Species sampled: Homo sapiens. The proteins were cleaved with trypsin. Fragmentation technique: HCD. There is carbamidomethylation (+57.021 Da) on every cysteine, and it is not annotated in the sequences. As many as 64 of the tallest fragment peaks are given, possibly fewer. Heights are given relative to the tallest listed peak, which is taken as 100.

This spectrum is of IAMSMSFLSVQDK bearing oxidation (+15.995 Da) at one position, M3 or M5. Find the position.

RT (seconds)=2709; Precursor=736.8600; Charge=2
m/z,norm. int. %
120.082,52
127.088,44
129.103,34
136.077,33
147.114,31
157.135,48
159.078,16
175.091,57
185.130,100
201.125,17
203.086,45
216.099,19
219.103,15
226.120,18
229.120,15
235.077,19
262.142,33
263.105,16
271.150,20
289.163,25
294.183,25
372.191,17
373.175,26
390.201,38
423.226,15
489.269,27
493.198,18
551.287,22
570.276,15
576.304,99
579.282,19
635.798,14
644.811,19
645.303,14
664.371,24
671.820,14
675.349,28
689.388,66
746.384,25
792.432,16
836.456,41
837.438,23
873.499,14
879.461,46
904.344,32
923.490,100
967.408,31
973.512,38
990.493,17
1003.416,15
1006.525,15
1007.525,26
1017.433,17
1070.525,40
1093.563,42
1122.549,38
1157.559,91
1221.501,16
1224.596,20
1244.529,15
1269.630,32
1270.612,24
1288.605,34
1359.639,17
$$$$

The modification lies on M5, hence IAMSM(+15.99)SFLSVQDK. Ion evidence (y10 2+ at 579.282, y9 at 1070.525 and y10 at 1157.559) fits M5, not M3.

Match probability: 99%
Peak identities: {"Imm-F": 120.082, "y1-H2O": 129.103, "y1": 147.114, "a2": 157.135, "int. AM-CO": 175.091, "b2": 185.130, "int. LS": 201.125, "int. AM": 203.086, "int. SM(+15.99)": 235.077, "y2": 262.142, "y3-H2O": 372.191, "y3-NH3": 373.175, "y3": 390.201, "y4": 489.269, "y10-H2O 2+": 570.276, "y5": 576.304, "y10 2+": 579.282, "y11-H2O 2+": 635.798, "y11 2+": 644.811, "y6": 689.388, "y7": 836.456, "y8": 923.490, "y9-CH4SO": 1006.525, "y9": 1070.525, "y10-CH4SO": 1093.563, "y10": 1157.559, "y11-CH4SO": 1224.596, "y11": 1288.605, "y12": 1359.639}